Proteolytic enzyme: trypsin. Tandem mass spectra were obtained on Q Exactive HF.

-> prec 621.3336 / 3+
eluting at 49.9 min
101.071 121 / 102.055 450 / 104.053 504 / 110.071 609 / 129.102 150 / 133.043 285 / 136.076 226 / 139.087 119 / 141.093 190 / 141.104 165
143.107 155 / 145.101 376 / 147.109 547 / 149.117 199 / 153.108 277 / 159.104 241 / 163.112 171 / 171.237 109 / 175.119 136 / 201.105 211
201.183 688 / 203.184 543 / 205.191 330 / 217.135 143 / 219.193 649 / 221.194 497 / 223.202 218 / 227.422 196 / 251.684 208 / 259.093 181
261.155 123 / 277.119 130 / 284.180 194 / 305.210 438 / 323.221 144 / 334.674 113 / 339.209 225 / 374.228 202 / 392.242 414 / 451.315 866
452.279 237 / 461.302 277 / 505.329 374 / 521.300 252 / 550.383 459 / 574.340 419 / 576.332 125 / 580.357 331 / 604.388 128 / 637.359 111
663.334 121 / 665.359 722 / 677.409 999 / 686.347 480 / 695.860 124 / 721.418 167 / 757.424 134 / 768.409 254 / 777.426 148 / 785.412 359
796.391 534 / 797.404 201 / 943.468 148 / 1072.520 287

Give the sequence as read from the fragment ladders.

Given a precursor m/z of 621.3336 and a charge of 3+, the neutral mass equals 1860.979 Da.

The b ladder begins at 1.007 (a proton) and is read from the N-terminus:
b1 392.242: +391.235 = S with the terminal +304.21
b2 505.329: +113.087 = L/I
b3 665.359: +160.030 = C(+57.02)
b4 796.391: +131.032 = M
b5 943.468: +147.077 = F
b6 1072.520: +129.052 = E
Delta mass, final b ion to full peptide (MH+ minus water): 771.46 = residues left unassigned

Putting the steps together: (+304.21)-SLC(+57.02)MFE(771.46 Da). This is not a full sequence. L stands for leucine or isoleucine, which have the same mass.

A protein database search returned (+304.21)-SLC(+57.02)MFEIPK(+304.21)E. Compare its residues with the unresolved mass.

Gap 771.46 -> IPK(+304.21)E (771.480)
Whole peptide: calculated 1860.994 Da, measured 1860.979.

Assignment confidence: 99%
Fragment annotation: 102.055 -> imm E; 104.053 -> imm M; 133.043 -> imm C(cam); 305.210 -> intact tag; 339.209 -> y3^2; 392.242 -> b1; 505.329 -> b2; 580.357 -> y2; 637.359 -> a3; 665.359 -> b3; 677.409 -> y3; 796.391 -> b4; 943.468 -> b5; 1072.520 -> b6